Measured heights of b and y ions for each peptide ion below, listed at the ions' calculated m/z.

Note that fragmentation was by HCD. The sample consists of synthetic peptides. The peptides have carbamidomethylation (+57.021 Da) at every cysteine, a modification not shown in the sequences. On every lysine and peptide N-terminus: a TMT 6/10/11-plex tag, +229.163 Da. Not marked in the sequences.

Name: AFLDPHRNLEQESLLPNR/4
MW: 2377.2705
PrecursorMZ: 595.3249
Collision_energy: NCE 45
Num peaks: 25
175.1190 370 y1
193.6110 40 y3^2
250.1530 10 y4^2
289.1619 60 y2
301.2073 280 b1
386.2146 589 y3
448.2757 290 b2
499.2987 240 y4
533.8034 20 b7^2
561.3598 130 b3
612.3828 130 y5
647.3669 20 b9^2
676.3867 999 b4
699.4148 180 y6
711.8882 70 b10^2
734.8970 10 y12^2
735.3936 10 b17^3
773.4395 20 b5
775.9175 30 b11^2
803.4265 10 y13^2
828.4574 70 y7
840.4388 40 b12^2
910.4984 10 b6
940.4968 20 b14^2
956.5160 20 y8

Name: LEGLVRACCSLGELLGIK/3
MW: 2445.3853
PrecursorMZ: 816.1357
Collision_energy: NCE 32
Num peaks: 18
343.2543 200 b1
376.2757 929 y1
449.2896 160 b6^2
472.2969 280 b2
489.3598 310 y2
546.3813 999 y3
659.4653 529 y4
688.3548 150 b10^2
744.8969 190 b11^2
772.5494 390 y5
773.4076 300 b12^2
837.9289 999 b13^2
894.4709 709 b14^2
951.0129 569 b15^2
958.6135 300 y7
979.5237 350 b16^2
988.0551 180 y16^2
1052.5764 330 y17^2

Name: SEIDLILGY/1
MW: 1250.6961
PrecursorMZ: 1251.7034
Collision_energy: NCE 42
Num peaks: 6
317.2022 90 b1
446.2448 270 b2
559.3289 70 b3
674.3558 999 b4
787.4399 110 b5
900.5240 10 b6

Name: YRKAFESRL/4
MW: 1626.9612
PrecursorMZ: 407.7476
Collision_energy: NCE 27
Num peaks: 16
132.1019 50 y1
275.1710 110 b2^2
288.2030 20 y2
302.8690 90 b3^3
326.1767 40 y5^2
326.5481 60 b4^3
375.2350 639 y3
375.5709 50 b5^3
393.2336 999 b1
412.5856 20 y8^3
418.5851 490 b6^3
447.5957 120 b7^3
504.2776 360 y4
540.3242 120 y7^2
651.3461 180 y5
722.3832 100 y6

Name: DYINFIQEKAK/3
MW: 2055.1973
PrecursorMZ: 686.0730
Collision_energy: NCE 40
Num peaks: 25
345.1971 999 b1
376.2757 440 y1
402.7890 200 y3^2
447.3128 450 y2
467.3103 90 y4^2
508.2605 859 b2
531.3396 150 y5^2
587.8817 110 y6^2
621.3445 519 b3
661.4158 100 y7^2
718.4373 140 y8^2
735.3875 919 b4
774.9793 70 y9^2
804.5707 150 y3
840.9717 40 b10^2
856.5110 100 y10^2
882.4559 539 b5
933.6133 160 y4
995.5400 230 b6
1061.6719 260 y5
1123.5985 120 b7
1174.7560 110 y6
1252.6411 100 b8
1321.8243 50 y7
1435.8673 60 y8

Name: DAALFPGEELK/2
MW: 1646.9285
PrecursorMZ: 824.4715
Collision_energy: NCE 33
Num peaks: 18
345.1971 270 b1
376.2757 260 y1
416.2343 190 b2
451.2632 30 y6^2
487.2714 480 b3
489.3598 170 y2
600.3555 659 b4
618.4024 100 y3
747.4238 649 b5
804.4664 80 y5
901.5192 999 y6
1030.5406 70 b8
1048.5876 310 y7
1159.5833 80 b9
1161.6716 110 y8
1232.7089 80 y9
1272.6674 40 b10
1303.7460 100 y10

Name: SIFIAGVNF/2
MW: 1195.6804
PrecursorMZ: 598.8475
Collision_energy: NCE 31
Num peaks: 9
166.0863 70 y1
280.1292 200 y2
430.2863 70 b2
577.3547 320 b3
690.4388 380 b4
761.4759 320 b5
818.4974 999 b6
917.5658 270 b7
1031.6086 40 b8

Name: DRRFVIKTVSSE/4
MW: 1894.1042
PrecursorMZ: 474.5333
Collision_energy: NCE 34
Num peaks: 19
148.0604 999 y1
235.0925 635 y2
251.1528 12 b2^2
268.8275 24 b4^3
301.8503 35 b5^3
322.1245 59 y3
329.2033 47 b3^2
339.5450 24 b6^3
345.1971 694 b1
452.2717 35 b5^2
458.6309 223 b7^3
492.3135 799 b8^3
508.8138 24 b6^2
517.6454 94 y11^3
525.3362 635 b9^3
554.3469 458 b10^3
583.3576 153 b11^3
687.4427 35 b7^2
737.9666 24 b8^2

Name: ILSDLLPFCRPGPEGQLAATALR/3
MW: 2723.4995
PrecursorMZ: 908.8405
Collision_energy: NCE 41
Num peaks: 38
175.1190 589 y1
288.2030 50 y2
343.2543 539 b1
359.2401 60 y3
456.3383 210 b2
460.2878 50 y4
531.3250 60 y5
543.3704 90 b3
602.3621 80 y6
640.8515 50 y13^2
658.3973 999 b4
715.4461 60 y7
718.9020 30 y14^2
722.9128 50 b10^2
771.4814 529 b5
798.9174 20 y15^2
799.9500 10 b12^2
843.5047 30 y8
884.5654 330 b6
900.5261 210 y9
912.9976 60 b14^2
920.9780 120 y17^2
941.5084 30 b15^2
977.5200 40 y18^2
1005.5377 90 b16^2
1029.5687 20 y10
1034.0620 200 y19^2
1062.0797 30 b17^2
1091.5756 20 y20^2
1097.5983 30 b18^2
1126.6215 70 y11
1128.6866 10 b8
1133.1168 20 b19^2
1135.0916 60 y21^2
1183.6429 90 y12
1191.6335 70 y22^2
1275.7012 30 b22^2
1280.6957 350 y13

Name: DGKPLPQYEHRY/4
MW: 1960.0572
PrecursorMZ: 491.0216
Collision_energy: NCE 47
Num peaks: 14
238.1242 20 y3^2
338.1823 50 y2
345.1971 100 b1
380.2419 999 b3^2
402.2186 70 b2
428.7683 120 b4^2
475.2412 160 y3
485.3103 260 b5^2
597.8660 20 b7^2
604.2838 100 y4
759.4765 20 b3
767.3471 70 y5
895.4057 30 y6
992.4584 20 y7